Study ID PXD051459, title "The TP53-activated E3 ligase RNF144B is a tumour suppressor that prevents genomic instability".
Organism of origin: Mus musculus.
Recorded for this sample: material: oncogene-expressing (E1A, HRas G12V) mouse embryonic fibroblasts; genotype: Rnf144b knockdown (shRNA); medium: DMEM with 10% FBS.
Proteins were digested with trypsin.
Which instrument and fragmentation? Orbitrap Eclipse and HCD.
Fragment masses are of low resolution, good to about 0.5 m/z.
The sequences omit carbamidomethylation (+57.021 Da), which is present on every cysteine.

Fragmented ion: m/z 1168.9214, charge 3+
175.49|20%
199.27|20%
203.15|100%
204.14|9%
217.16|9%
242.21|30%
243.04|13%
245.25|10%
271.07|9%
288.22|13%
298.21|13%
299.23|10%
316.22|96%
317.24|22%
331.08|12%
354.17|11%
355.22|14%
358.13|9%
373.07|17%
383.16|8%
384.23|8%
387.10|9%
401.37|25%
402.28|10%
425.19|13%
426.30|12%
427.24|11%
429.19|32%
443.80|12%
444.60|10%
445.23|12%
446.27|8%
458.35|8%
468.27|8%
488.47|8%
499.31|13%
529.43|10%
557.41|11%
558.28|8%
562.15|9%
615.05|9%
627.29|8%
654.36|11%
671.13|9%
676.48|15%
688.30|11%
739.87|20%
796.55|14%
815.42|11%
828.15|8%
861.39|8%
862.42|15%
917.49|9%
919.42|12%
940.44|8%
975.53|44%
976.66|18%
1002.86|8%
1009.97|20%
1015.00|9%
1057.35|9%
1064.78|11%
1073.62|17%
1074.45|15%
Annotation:
| m/z | ion |
|---|---|
| 288.22 | y2 |
| 425.19 | y3 |
| 562.15 | y4 |
| 676.48 | y5 |
| 862.42 | y7 |
| 975.53 | y8 |
| 488.47 | y8²⁺ |
| 796.55 | y13²⁺ |
| 917.49 | y15²⁺ |
| 203.15 | b2 |
| 316.22 | b3 |
| 429.19 | b4 |
| 557.41 | b5 |
| 688.30 | b6 |
| 298.21 | b3-H2O |
| 815.42 | b8-NH3 |
| 976.66 | y8+i |
Interpretation: MALIQMGSVEEAVQALIELHNHDLGENHHLR (99%)
Chemical formula: C150H242N46O47S2; Precursor error: +0.6 ppm; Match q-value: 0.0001; Neutral mass: 3503.742 Da; Residues the ladder does not order: M1-A2, G7-L16, I17-E18, L19-D23, G25-E26, L30-R31